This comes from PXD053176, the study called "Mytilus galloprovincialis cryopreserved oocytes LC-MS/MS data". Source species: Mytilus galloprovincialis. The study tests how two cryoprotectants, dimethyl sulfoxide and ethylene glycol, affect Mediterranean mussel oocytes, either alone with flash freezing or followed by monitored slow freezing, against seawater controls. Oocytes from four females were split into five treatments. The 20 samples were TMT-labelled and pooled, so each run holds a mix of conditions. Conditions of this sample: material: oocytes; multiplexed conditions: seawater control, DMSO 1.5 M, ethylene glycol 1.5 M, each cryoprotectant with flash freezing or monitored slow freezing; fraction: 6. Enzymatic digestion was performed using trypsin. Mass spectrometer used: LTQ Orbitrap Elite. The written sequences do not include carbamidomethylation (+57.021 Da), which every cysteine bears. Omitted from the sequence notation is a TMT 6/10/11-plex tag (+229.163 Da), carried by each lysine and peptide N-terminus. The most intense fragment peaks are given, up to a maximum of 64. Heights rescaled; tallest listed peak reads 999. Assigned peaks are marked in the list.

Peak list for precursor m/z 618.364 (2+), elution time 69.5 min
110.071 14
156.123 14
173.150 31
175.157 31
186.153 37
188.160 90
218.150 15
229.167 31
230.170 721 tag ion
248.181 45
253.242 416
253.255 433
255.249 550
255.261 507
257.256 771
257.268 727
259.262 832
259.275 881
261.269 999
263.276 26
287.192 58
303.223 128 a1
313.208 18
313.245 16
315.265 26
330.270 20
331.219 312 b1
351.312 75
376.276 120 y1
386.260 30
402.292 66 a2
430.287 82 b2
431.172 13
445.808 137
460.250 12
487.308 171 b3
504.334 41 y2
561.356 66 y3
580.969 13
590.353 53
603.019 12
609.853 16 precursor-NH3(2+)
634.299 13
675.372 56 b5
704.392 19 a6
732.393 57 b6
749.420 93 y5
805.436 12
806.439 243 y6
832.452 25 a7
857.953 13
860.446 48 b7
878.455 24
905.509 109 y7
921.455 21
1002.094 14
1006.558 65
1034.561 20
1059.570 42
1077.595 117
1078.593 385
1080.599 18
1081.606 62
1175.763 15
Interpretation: TVGMGGQK
Estimated confidence: firm
Mods: only the fixed ones
Elemental formula: C47[13C]8H96N12[15N]2O15S
Matched intensity: 23%
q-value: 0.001
Observed mass: 1234.713 Da
Order taken from the database: M4-G5